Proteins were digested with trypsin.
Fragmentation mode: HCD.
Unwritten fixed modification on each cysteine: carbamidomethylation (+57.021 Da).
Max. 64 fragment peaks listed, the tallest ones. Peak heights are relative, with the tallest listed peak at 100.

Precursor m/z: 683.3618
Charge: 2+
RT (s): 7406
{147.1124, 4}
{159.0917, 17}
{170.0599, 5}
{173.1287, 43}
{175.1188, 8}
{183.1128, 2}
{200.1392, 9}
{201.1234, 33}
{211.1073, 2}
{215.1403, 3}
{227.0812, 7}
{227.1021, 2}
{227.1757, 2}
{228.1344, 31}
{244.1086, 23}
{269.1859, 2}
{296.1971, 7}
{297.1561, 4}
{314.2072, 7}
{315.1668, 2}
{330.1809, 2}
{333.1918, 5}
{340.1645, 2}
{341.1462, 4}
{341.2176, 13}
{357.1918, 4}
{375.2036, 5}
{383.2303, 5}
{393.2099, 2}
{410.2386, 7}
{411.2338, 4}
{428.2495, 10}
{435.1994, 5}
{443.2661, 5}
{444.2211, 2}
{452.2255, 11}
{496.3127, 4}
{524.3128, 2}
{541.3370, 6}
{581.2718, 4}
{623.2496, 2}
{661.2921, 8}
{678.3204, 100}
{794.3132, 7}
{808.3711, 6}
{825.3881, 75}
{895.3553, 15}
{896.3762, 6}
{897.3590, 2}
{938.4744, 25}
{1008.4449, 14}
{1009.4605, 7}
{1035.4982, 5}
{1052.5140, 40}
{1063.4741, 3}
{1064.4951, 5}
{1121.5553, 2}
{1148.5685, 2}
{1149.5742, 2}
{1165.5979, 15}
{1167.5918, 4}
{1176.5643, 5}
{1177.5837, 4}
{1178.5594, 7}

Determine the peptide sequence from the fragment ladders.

Precursor m/z 683.3618, charge 2+, neutral mass 1364.709 Da.

y-ion ladder, read starting at the C-terminus, from H2O plus a proton (19.018):
y1 175.1188: +156.1010 = R
y3 452.2255: +277.1067 = a gap that fits N + Y (order open)
y4 581.2718: +129.0463 = E
y5 678.3204: +97.0486 = P
y6 825.3881: +147.0677 = F
y7 938.4744: +113.0863 = L/I
y8 1052.5140: +114.0396 = N
y9 1165.5979: +113.0839 = L/I
Remaining mass between the last y ion and MH+: 200.12 = a gap that fits L/I + S, or T + V (order open)

b series from the N-terminal end, starting value H+ (1.007):
b2 201.1234: +200.1161 = a gap that fits L/I + S, or T + V (order open)
b3 314.2072: +113.0838 = L/I
b4 428.2495: +114.0423 = N
b5 541.3370: +113.0875 = L/I

Combined: <gap 200.1161>LNLFPE<gap 277.1067>R. These steps give only the mass of each gap. L is written for L/I.

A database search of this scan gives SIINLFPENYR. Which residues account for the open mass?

200.1161 = SI (calculated 200.116)
277.1067 = NY (calculated 277.106)
Its calculated mass is 1364.709 Da, and the precursor gives 1364.709.

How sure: firm, 99%
Fragment annotation: {"173.1287": "a2", "175.1188": "y1", "183.1128": "b2-H2O", "200.1392": "internal IN-CO", "201.1234": "b2", "227.1021": "internal PE", "227.1757": "internal II", "228.1344": "internal IN", "296.1971": "b3-H2O", "314.2072": "b3", "341.1462": "internal PEN", "341.2176": "internal IIN", "375.2036": "internal NLF", "410.2386": "b4-H2O", "428.2495": "b4", "435.1994": "y3-NH3", "452.2255": "y3", "524.3128": "b5-NH3", "541.3370": "b5", "581.2718": "y4", "661.2921": "y5-NH3", "678.3204": "y5", "825.3881": "y6", "938.4744": "y7", "1035.4982": "y8-NH3", "1052.5140": "y8", "1148.5685": "y9-NH3", "1149.5742": "y9-NH3 isotope", "1165.5979": "y9"}